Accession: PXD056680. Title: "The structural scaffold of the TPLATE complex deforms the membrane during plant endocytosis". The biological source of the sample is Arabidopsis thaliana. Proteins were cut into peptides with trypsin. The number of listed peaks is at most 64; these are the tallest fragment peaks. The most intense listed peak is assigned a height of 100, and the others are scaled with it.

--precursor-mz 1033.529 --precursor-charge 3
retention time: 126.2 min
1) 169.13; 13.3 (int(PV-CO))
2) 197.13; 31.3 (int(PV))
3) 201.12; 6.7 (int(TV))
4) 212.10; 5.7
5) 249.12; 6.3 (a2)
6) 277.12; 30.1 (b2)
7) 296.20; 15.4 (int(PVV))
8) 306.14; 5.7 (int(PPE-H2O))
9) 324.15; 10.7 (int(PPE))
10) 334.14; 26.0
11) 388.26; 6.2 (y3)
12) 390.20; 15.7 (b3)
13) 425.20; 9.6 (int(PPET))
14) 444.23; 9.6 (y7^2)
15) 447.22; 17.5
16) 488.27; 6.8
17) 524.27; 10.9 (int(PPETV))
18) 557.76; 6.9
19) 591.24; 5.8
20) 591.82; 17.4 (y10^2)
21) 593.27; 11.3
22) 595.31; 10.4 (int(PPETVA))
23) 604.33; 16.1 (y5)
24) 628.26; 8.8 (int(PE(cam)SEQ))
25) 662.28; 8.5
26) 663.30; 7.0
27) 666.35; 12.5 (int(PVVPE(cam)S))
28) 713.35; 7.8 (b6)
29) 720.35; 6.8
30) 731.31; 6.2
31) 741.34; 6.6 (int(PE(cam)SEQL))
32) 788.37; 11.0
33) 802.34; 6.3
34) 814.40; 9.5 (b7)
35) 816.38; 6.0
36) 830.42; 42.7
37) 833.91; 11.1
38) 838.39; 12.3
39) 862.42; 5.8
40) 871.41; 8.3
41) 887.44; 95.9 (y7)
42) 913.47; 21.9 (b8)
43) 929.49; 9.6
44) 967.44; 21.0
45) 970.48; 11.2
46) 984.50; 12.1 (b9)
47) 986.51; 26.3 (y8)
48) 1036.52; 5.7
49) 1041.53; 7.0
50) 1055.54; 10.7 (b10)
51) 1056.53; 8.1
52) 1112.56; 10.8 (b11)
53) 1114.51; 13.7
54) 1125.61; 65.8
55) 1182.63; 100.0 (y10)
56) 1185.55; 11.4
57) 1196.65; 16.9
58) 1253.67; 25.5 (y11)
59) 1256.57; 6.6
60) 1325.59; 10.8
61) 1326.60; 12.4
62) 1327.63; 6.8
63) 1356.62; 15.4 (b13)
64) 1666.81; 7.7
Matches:
1. FELPPETVAAGDEFAASLAPVVPE(cam)SEQLK: fair